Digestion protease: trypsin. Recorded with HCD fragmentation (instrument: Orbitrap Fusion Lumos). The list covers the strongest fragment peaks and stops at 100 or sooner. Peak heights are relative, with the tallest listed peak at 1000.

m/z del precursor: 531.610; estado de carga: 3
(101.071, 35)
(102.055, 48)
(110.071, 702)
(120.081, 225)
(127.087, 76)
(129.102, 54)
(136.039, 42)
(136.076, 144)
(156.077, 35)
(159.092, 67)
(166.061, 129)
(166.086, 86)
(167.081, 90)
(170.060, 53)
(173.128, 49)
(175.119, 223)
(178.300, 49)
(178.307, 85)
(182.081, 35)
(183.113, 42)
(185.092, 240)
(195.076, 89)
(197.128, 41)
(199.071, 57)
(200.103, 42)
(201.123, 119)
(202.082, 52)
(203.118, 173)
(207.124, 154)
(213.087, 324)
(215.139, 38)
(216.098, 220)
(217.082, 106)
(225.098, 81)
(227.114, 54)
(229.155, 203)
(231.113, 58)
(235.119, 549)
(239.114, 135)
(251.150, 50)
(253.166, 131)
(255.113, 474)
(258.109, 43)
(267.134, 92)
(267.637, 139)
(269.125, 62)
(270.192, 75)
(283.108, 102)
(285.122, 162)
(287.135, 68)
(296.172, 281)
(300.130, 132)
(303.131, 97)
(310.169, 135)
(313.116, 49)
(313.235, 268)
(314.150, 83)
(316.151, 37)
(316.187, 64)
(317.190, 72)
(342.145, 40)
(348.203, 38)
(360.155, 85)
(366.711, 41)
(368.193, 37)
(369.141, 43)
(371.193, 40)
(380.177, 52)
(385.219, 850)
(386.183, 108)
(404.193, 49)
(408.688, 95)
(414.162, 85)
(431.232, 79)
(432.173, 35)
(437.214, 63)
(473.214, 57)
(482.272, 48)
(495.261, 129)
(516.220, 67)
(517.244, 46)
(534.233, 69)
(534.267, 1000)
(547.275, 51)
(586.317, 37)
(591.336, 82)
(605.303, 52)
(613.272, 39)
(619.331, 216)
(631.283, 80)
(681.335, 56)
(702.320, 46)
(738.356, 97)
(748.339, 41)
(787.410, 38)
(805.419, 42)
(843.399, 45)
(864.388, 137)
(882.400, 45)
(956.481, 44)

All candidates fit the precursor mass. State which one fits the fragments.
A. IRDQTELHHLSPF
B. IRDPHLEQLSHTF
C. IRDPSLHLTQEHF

B, that is, IRDPHLEQLSHTF.

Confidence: high
Annotated peaks: 101.071 (imm Q) | 102.055 (imm E) | 110.071 (imm H) | 120.081 (imm F) | 127.087 (b2-NH3++) | 166.086 (y1) | 253.166 (b2-NH3) | 267.134 (y2) | 270.192 (b2) | 310.169 (b5++) | 348.203 (internal PHL) | 366.711 (b6++) | 368.193 (b3-NH3) | 371.193 (internal LEQ) | 385.219 (b3) | 386.183 (y3-H2O) | 404.193 (y3) | 431.232 (b7++) | 473.214 (y4-H2O) | 482.272 (b4) | 495.261 (b8++) | 547.275 (y9-H2O++) | 586.317 (b10-H2O++) | 591.336 (a5) | 605.303 (internal PHLEQ) | 619.331 (b5) | 843.399 (y7-H2O) | 956.481 (y8-H2O)